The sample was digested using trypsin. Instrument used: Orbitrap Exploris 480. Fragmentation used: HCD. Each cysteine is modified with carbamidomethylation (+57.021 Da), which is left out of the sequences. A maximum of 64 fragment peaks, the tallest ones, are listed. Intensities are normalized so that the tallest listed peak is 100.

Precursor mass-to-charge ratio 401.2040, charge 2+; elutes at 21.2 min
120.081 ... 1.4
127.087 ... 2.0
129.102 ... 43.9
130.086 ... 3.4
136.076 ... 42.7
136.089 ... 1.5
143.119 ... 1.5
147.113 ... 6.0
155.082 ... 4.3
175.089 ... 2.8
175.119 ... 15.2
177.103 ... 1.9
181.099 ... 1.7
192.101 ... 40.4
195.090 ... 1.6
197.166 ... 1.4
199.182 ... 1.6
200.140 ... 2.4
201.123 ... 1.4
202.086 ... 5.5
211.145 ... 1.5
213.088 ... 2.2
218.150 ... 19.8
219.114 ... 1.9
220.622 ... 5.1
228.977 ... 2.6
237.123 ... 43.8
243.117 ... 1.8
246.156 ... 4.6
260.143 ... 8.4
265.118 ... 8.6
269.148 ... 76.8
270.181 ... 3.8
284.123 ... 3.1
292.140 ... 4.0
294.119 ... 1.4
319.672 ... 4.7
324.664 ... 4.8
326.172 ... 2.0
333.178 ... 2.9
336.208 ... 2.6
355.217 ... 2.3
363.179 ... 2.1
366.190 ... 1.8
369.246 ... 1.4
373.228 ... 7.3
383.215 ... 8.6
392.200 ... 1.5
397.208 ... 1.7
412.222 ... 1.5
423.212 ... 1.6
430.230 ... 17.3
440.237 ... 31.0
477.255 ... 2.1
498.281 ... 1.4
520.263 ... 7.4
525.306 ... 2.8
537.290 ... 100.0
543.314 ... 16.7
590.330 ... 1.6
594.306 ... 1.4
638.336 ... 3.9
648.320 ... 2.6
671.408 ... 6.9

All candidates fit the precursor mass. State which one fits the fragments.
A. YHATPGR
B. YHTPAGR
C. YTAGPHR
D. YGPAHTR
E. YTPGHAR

Answer: E
Compare the matched b and y ions: 3 for A, 3 for B, 6 for C, 3 for D and 10 for E.

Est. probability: 99%
Assignments: y5 537.290 | y5++ 269.148 | a2 237.123 | immonium Y 136.076 | y4 440.237 | y1 175.119 | y3 383.215 | b2 265.118 | y5-NH3 520.263 | y4++ 220.622 | y6++ 319.672 | y2 246.156 | int. PG 155.082 | int. PGH 292.140 | y6 638.336 | int. PGHA 363.179 | int. PG-CO 127.087 | y3-NH3 366.190 | int. GH 195.090 | y4-NH3 423.212 | parent-H2O++ 392.200